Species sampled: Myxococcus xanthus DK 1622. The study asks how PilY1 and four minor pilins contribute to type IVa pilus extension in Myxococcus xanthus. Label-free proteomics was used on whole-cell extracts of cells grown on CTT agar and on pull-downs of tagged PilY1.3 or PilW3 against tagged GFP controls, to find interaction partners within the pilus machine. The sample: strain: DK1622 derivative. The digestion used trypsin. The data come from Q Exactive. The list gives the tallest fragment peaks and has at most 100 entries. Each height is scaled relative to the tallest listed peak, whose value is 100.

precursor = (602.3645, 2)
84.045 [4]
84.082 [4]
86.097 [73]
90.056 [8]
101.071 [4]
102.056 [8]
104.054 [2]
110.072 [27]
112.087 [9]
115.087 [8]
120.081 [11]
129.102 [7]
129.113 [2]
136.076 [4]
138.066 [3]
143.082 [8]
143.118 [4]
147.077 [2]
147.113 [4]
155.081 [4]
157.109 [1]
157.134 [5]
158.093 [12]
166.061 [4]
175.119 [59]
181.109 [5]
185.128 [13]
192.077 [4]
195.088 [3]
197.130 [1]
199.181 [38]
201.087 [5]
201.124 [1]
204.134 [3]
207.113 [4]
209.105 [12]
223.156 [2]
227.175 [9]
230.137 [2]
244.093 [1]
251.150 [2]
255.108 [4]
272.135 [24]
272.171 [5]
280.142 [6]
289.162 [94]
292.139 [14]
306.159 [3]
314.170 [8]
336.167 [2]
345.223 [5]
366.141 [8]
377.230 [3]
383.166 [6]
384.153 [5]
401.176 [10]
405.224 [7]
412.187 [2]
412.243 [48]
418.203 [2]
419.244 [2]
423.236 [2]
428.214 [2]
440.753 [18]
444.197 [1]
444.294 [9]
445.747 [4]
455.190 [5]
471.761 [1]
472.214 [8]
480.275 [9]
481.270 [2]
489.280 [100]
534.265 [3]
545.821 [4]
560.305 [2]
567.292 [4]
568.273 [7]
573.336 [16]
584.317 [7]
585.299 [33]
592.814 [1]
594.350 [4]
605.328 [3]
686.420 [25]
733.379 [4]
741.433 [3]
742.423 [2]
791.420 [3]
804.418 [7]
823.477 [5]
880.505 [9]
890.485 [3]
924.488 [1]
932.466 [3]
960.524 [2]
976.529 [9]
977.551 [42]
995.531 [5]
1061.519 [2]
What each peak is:
175.12 → y1
345.22 → y3
444.29 → y4
573.34 → y5
686.42 → y6
823.48 → y7
412.24 → y7²⁺
880.51 → y8
440.75 → y8²⁺
977.55 → y9
489.28 → y9²⁺
545.82 → y10²⁺
227.18 → b2
157.11 → y1-H2O
158.09 → y1-NH3
960.52 → y9-NH3
480.28 → y9-H2O²⁺
742.42 → b7-H2O
199.18 → a2
155.08 → int(PG)
195.09 → int(GH)
223.16 → int(HL-CO)
251.15 → int(HL)
292.14 → int(PGH)
405.22 → int(IPGH)
534.27 → int(PGHLE)
84.05 → imm(E-H2O)
86.10 → imm(L/I)
102.06 → imm(E)
110.07 → imm(H)
112.09 → imm(R-NH3)
129.11 → imm(R)
Candidate: LIPGHLEVGIR
Probability correct: 99%
PTMs: none; Mass error: +0.8 ppm; Share of listed intensity explained: 56%; Bond coverage: 9 of 10; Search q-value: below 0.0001; Stretches of unproven order: G9-I10